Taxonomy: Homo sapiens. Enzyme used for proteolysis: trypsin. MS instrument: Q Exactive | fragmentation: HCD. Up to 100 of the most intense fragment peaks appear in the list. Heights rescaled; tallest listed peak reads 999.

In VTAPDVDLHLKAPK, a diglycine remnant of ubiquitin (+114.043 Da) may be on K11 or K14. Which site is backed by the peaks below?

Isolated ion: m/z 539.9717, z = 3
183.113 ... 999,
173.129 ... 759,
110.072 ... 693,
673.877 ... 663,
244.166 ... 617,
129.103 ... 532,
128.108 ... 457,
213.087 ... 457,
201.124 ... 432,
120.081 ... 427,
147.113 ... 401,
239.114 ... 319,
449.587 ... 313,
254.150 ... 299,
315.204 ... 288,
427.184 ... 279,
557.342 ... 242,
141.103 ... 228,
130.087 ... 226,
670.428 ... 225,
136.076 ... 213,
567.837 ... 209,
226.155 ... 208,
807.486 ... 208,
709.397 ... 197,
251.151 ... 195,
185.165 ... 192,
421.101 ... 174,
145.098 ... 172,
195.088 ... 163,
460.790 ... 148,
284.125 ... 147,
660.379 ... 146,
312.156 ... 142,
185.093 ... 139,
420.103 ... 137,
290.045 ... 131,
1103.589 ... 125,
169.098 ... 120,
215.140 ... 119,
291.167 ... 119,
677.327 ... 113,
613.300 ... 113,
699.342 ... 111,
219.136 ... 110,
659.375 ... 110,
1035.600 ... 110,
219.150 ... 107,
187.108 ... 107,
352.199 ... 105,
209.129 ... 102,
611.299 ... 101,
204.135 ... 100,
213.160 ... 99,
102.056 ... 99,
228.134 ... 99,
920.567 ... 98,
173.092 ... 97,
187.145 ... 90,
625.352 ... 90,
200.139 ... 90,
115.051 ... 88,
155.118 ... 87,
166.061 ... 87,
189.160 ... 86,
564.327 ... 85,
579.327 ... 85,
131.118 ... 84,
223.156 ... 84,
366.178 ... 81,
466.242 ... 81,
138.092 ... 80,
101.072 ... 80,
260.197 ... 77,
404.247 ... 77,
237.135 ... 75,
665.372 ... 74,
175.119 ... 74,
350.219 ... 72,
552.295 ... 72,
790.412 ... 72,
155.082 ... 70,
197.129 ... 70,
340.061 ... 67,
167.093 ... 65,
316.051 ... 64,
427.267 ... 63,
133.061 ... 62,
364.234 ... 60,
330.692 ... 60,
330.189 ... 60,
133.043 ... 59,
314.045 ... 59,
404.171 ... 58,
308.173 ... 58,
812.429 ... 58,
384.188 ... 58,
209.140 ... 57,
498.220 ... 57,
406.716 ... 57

On the basis of y1 at 147.113 and y3 at 315.204, the site that fits is K11, not K14. The site of modification is K11; the peptide is VTAPDVDLHLK(+114.04)APK.

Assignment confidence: very high, 99%
What each peak is:
110.07,imm. H
129.10,y1-H2O
130.09,y1-NH3
141.10,internal-AP-CO
145.10,internal-TA-CO
147.11,y1
155.08,internal-TA-H2O
169.10,internal-AP
173.09,internal-TA
173.13,a2
183.11,b2-H2O
185.09,internal-PD-CO
201.12,b2
213.09,internal-PD
223.16,internal-LH-CO
226.16,y2-H2O
244.17,y2
251.15,internal-LH
254.15,b3-H2O
284.13,internal-APD
312.16,internal-PDV
315.20,y3
364.23,internal-LHL
366.18,internal-DLH
404.25,y6++
427.18,internal-PDVD
427.27,internal-LK(+114.04)A
449.59,y11+++
460.79,y7++
557.34,y4
564.33,internal-HLK(+114.04)A
567.84,y9++
625.35,y10++
670.43,y5
673.88,y11++
677.33,internal-PDVDLH
709.40,y12++
807.49,y6
920.57,y7
1035.60,y8